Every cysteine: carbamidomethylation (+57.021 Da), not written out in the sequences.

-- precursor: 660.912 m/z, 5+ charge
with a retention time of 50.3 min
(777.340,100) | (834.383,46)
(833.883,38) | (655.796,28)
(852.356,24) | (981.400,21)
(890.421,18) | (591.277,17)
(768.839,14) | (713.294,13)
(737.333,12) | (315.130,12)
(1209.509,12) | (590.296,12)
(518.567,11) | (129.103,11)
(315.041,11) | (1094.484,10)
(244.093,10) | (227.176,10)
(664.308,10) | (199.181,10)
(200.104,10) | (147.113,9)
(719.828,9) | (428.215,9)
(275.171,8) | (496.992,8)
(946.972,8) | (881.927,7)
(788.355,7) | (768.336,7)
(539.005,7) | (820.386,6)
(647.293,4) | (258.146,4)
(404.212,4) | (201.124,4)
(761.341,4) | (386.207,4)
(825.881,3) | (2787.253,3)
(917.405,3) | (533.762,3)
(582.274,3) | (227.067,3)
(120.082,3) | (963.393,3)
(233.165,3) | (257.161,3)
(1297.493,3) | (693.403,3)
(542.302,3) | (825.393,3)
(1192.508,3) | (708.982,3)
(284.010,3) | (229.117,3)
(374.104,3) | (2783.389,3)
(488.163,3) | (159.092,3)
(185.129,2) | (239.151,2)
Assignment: KKADLHDEEDEQDILLAQDLEDM[Oxidation]WEQK (99%)
PTMs: oxidation on M23
Molecular formula: C140H218N36O54S
Theoretical neutral mass: 3299.5140 Da
Share of listed intensity explained: 82%
Bond coverage: 19 of 26
From protein: Large ribosomal subunit protein mL46 (MRPL46, Q9H2W6)
Organism: Homo sapiens
Measured neutral mass: 3299.524 Da
Stretches of unproven order: A3-H6, D7-E9, A17-Q18
Interpreted peaks: 129.103 [b2 2+] | 147.113 [y1] | 159.092 [imm W] | 185.129 [int(LA)] | 199.181 [int(IL-CO)] | 200.104 [int(AQ)] | 201.124 [int(DL-CO)] | 227.176 [int(IL)] | 229.117 [int(DL)] | 244.093 [int(QD)] | 257.161 [y2-H2O] | 258.146 [y2-NH3] | 275.171 [y2] | 315.130 [int(AQD)] | 386.207 [y3-H2O] | 404.212 [y3] | 428.215 [int(LAQD)] | 488.163 [int(DEQD)] | 518.567 [b13 3+] | 533.762 [b9 2+] | 582.274 [b10-H2O 2+] | 590.296 [y4] | 591.277 [b10 2+] | 647.293 [b11-NH3 2+] | 655.796 [b11 2+] | 693.403 [b6] | 719.828 [b12 2+] | 737.333 [y5] | 761.341 [y12 2+] | 768.336 [b13-H2O 2+] | 777.340 [b13 2+] | 788.355 [y6-CH4SO] | 833.883 [b14 2+] | 834.383 [b14 2+ isotope] | 852.356 [y6] | 890.421 [b15 2+] | 917.405 [y7-CH4SO] | 946.972 [b16 2+] | 963.393 [y7-H2O] | 981.400 [y7] | 1094.484 [y8] | 1209.509 [y9]

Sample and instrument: Taxonomy: Homo sapiens. Protease: trypsin. Fragmentation was done with HCD.